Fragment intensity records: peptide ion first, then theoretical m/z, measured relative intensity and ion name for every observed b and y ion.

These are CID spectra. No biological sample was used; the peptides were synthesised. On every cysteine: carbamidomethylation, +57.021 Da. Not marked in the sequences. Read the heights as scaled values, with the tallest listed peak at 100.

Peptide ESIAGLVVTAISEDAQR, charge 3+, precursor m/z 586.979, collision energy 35
175.12|6 <y(1)>
217.08|5 <b(2)>
245.12|4 <y(4)++>
303.18|13 <y(2)>
309.65|2 <y(5)++>
330.17|3 <b(3)>
353.16|17 <y(6)++>
374.21|12 <y(3)>
401.20|6 <b(4)>
409.70|13 <y(7)++>
445.22|8 <y(8)++>
458.22|4 <b(5)>
489.24|39 <y(4)>
495.75|21 <y(9)++>
545.28|28 <y(10)++>
571.31|83 <b(6)>
594.81|30 <y(11)++>
618.28|58 <y(5)>
651.36|18 <y(12)++>
670.38|25 <b(7)>
679.87|75 <y(13)++>
705.32|100 <y(6)>
715.39|32 <y(14)++>
769.45|10 <b(8)>
771.93|5 <y(15)++>
815.44|7 <y(16)++>
818.40|42 <y(7)>
870.49|6 <b(9)>
889.44|8 <y(8)>
941.53|19 <b(10)>
990.49|7 <y(9)>
1054.61|11 <b(11)>
1089.55|1 <y(10)>
1141.65|1 <b(12)>
1188.62|1 <y(11)>
1270.69|1 <b(13)>
1385.72|1 <b(14)>
1456.75|1 <b(15)>

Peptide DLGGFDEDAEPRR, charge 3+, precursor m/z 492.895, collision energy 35
166.11|1 <y(2)++>
175.12|1 <y(1)>
214.64|1 <y(3)++>
229.12|12 <b(2)>
279.16|1 <y(4)++>
286.14|1 <b(3)>
314.68|2 <y(5)++>
331.22|1 <y(2)>
343.16|1 <b(4)>
372.19|1 <y(6)++>
428.27|1 <y(3)>
436.71|3 <y(7)++>
494.23|1 <y(8)++>
557.32|1 <y(4)>
567.76|5 <y(9)++>
596.27|10 <y(10)++>
605.26|1 <b(6)>
624.78|100 <y(11)++>
628.35|1 <y(5)>
734.30|1 <b(7)>
743.38|1 <y(6)>
849.33|1 <b(8)>
872.42|1 <y(7)>
920.36|1 <b(9)>
1049.41|1 <b(10)>

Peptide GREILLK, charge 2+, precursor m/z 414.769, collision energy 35
147.11|19 <y(1)>
214.13|2 <b(2)>
228.63|1 <b(4)++>
260.20|13 <y(2)>
285.17|1 <b(5)++>
308.21|1 <y(5)++>
341.72|1 <b(6)++>
343.17|4 <b(3)>
373.28|4 <y(3)>
386.26|1 <y(6)++>
456.26|8 <b(4)>
486.36|4 <y(4)>
569.34|56 <b(5)>
615.41|3 <y(5)>
682.42|100 <b(6)>

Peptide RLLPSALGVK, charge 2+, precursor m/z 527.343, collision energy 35
244.17|1 <y(5)++>
246.18|7 <y(2)>
270.19|3 <b(2)>
303.20|23 <y(3)>
319.70|5 <b(6)++>
336.21|1 <y(7)++>
376.24|13 <b(7)++>
383.28|24 <b(3)>
404.76|26 <b(8)++>
416.29|19 <y(4)>
449.29|1 <y(9)++>
454.29|3 <b(9)++>
480.33|2 <b(4)>
487.32|6 <y(5)>
567.36|6 <b(5)>
574.36|2 <y(6)>
638.40|45 <b(6)>
671.41|25 <y(7)>
751.48|36 <b(7)>
784.49|6 <y(8)>
808.50|100 <b(8)>
897.58|11 <y(9)>
907.57|91 <b(9)>